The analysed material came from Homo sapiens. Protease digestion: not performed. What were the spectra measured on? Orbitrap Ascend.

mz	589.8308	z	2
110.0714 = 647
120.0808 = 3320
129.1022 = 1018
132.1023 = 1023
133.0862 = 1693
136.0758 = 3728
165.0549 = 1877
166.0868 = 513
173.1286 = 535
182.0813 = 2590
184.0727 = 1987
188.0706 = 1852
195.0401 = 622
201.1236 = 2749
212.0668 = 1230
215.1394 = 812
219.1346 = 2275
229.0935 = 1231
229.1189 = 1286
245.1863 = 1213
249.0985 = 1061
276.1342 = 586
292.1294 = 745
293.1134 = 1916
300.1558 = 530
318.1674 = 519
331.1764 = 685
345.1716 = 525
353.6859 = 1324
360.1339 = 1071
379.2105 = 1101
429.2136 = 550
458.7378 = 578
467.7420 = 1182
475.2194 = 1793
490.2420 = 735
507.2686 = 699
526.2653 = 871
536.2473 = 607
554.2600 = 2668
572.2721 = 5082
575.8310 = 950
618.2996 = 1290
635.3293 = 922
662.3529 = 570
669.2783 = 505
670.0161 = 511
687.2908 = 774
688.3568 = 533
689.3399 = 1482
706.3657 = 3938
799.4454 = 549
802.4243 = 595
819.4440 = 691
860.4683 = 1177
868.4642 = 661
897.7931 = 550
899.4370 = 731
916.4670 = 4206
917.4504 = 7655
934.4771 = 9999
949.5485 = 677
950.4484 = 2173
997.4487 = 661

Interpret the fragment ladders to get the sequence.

Taking the precursor at m/z 589.8308 with its charge of 2+, we get a neutral mass of 1177.647 Da.

Start at 1.007 (a proton) and follow the b series from the N-terminus:
b ion 379.2105: +378.2032 = unidentified residues
b ion 507.2686: +128.0581 = Q
b ion 635.3293: +128.0607 = Q
b ion 706.3657: +71.0364 = A
b ion 819.4440: +113.0783 = L/I
b ion 934.4771: +115.0331 = D
From the last b ion up to MH+ less water: 226.17 = a gap consistent with L/I + L/I

Partial sequence: <gap 378.2032>QQALD<gap 226.17>. Each L may be isoleucine.

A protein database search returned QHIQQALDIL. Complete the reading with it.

- QHI: calculated 378.202, observed 378.2032
- IL: calculated 226.168, observed 226.17
The whole peptide comes to 1177.646 Da, against 1177.647 measured.

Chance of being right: 99%
Peak labels: 110.0714 = Imm-H, 132.1023 = y1, 201.1236 = int(LD-CO), 229.1189 = int(LD), 245.1863 = y2, 249.0985 = b2-NH3, 300.1558 = int(ALD), 318.1674 = b5++, 345.1716 = b6-NH3++, 353.6859 = b6++, 379.2105 = b3, 458.7378 = b8-H2O++, 467.7420 = b8++, 490.2420 = b4-NH3, 507.2686 = b4, 618.2996 = b5-NH3, 635.3293 = b5, 688.3568 = b6-H2O, 689.3399 = b6-NH3, 706.3657 = b6, 802.4243 = b7-NH3, 819.4440 = b7, 916.4670 = b8-H2O, 917.4504 = b8-NH3, 934.4771 = b8